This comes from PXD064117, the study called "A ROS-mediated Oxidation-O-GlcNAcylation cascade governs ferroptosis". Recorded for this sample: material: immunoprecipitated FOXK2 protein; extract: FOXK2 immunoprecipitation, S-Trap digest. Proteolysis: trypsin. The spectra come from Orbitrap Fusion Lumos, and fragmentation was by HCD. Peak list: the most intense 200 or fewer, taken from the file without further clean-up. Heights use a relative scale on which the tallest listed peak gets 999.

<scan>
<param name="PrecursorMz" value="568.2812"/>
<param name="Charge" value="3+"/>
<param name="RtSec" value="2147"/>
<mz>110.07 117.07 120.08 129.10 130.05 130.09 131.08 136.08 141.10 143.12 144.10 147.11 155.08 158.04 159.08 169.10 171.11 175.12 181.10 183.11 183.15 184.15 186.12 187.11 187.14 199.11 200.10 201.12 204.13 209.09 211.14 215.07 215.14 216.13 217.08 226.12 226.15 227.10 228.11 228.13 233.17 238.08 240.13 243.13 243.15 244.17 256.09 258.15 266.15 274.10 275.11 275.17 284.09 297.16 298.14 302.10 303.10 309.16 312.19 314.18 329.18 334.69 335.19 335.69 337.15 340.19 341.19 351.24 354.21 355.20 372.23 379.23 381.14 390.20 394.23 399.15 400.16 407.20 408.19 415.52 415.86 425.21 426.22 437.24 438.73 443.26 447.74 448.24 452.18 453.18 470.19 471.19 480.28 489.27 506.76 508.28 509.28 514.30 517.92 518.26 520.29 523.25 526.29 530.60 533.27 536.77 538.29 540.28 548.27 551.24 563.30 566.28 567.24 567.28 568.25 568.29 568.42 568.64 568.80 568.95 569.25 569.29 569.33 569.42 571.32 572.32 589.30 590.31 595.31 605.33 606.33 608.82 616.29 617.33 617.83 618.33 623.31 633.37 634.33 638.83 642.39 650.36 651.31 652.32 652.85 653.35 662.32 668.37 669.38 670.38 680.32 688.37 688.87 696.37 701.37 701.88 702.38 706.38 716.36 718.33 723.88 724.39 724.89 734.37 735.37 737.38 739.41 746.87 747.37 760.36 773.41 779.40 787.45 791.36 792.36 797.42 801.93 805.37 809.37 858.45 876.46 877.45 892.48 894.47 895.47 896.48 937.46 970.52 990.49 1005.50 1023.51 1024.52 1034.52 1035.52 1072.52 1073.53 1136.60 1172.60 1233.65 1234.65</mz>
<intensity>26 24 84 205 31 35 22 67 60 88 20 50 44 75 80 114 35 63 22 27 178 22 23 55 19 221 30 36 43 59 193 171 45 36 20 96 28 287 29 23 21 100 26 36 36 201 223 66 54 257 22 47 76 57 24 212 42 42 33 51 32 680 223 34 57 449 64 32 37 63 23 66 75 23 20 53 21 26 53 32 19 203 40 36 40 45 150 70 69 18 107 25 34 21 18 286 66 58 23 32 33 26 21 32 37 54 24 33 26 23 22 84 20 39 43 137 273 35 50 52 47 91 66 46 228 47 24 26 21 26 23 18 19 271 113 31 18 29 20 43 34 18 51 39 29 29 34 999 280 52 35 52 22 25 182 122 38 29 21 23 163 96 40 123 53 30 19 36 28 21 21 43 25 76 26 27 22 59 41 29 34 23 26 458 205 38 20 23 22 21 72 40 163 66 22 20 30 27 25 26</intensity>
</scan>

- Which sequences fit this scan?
  * (fo)-EGSPAPLEPEPGAAQPK	85%

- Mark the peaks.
  y(7) = 668.37, y(7) 2+ = 334.69, y(9) = 894.47, int PLE = 340.19, int EP = 227.10, int PAPLE = 508.28, y(7) 13C = 669.38, y(12) 2+ = 617.33, a(3) = 274.10, y(6) = 571.32, y(7) 2+ 13C = 335.19, int EP-CO = 199.11, b(3) = 302.10, y(1)-H2O = 129.10, y(9) 13C = 895.47, int PGAAQ = 425.21, y(2) = 244.17, int PL = 211.14, y(14) 2+ = 701.37, int PL-CO = 183.15, b(2) = 215.07, y(9) 2+ = 447.74, y(14) 2+ 13C = 701.88, int PA = 169.10, y(12) 2+ 13C = 617.83, b(5) = 470.19, int QP = 226.12, int PLEPE = 566.28, b(3)-H2O = 284.09, b(8)-H2O = 791.36, b(4)-H2O = 381.14, b(1) = 158.04, y(10) = 1023.51, y(9) 2+ 13C = 448.24, b(5)-H2O = 452.18, int PAPLE 13C = 509.28, int PAPL = 379.23, int PLE 13C = 341.19, y(3)-NH3 = 355.20, int PA-CO = 141.10, int EP-H2O = 209.09, y(5) = 514.30, int AQP = 297.16, int PAP = 266.15, b(4) = 399.15, y(7) 13C2 = 670.38, y(1) = 147.11, y(6) 13C = 572.32, int LE-CO = 215.14, y(4) = 443.26, int PG = 155.08, y(8)-H2O = 779.40, b(3) 13C = 303.10, b(8) = 809.37, y(10) 13C = 1024.52, int PGAAQ 13C = 426.22, y(9)-H2O 2+ = 438.73, int PLEPE 13C = 567.28, y(14) 2+ 13C2 = 702.38, y(9) 13C2 = 896.48, y(3)-H2O = 354.21, int PLEP = 437.24, int LE = 243.13, y(1)-NH3 = 130.09, b(7) = 680.32, y(9)-H2O = 876.46, y(7) 2+ 13C2 = 335.69, b(7)-H2O = 662.32, y(12) 2+ 13C2 = 618.33, a(1) = 130.05, int AQ = 200.10, y(11) = 1136.60, y(13) 2+ = 652.85, y(13) 2+ 13C = 653.35, int EP 13C = 228.11, y(2)-H2O = 226.15, y(8) = 797.42, int PAPLEP = 605.33, int PEPGAA = 523.25, b(8)-H2O 13C = 792.36, y(12) = 1233.65, b(5) 13C = 471.19, y(3) = 372.23, a(3) 13C = 275.11, int PL-CO 13C = 184.15, y(10)-H2O = 1005.50, b(4) 13C = 400.16, b(5)-H2O 13C = 453.18

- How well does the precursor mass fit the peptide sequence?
  Since the calculated m/z is 568.2809, the error works out to +0.5 ppm.

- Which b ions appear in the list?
  b1, b2, b3, b4, b5, b7 and b8.

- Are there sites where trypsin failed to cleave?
  Count: 0.

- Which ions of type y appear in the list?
  y1, y2, y3, y4, y5, y6, y7, y8, y9, y10, y11, y12, y13 and y14.